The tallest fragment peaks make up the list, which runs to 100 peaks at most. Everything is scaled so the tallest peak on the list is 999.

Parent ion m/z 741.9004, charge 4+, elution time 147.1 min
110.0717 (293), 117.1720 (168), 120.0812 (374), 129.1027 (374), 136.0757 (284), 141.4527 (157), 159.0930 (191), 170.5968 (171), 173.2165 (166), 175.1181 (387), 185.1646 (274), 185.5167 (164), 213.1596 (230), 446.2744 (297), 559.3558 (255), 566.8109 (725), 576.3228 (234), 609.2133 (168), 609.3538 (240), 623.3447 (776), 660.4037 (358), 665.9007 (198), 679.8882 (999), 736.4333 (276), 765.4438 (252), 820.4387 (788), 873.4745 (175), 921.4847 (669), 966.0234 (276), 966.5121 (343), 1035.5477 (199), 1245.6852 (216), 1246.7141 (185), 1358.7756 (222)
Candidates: {"LSLHRPALEDLLLGSEAN[Deamidated]LTC[Carbamidomethyl]TLTGLR": "35%"}
Precursor neutral mass: 2963.572 Da
What each peak is: 110.07 (imm H) | 175.12 (y1) | 446.27 (y4) | 559.36 (y5) | 566.81 (b10^2) | 623.34 (b11^2) | 660.40 (y6) | 679.89 (b12^2) | 736.43 (b13^2) | 820.44 (y7) | 921.48 (y8) | 966.02 (b18^2) | 1245.69 (b11) | 1358.78 (b12)

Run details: Species: Homo sapiens. Sample conditions: material: urine; method: Orbitrap Exploris 480, FAIMS 3 compensation voltages, 180 min gradient. Digestion was done with trypsin. The spectra were recorded with HCD fragmentation.